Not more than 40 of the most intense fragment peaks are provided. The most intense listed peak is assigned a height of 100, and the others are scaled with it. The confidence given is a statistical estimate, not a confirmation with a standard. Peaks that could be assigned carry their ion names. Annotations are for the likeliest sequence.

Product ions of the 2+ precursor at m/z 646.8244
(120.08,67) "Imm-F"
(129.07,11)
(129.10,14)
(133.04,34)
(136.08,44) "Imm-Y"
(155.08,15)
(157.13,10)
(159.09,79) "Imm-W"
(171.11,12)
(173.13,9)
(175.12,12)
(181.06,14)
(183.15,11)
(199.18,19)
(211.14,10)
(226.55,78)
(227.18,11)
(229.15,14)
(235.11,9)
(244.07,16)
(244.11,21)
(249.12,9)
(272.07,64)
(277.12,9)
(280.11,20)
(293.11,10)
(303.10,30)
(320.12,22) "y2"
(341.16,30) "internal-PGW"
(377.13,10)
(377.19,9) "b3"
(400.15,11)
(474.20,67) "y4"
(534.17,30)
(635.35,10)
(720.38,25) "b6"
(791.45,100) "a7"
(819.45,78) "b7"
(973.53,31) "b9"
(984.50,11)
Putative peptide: GYRVPFVPGWD
Assignment confidence: medium
Measured neutral mass: 1291.634 Da

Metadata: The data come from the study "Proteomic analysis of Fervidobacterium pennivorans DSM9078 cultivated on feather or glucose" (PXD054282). The material is from Fervidobacterium pennivorans DSM 9078. Recorded for this sample: strain: DSM 9078; genome: CP003260. The proteins were cleaved with trypsin. Data acquired on Orbitrap Exploris 480.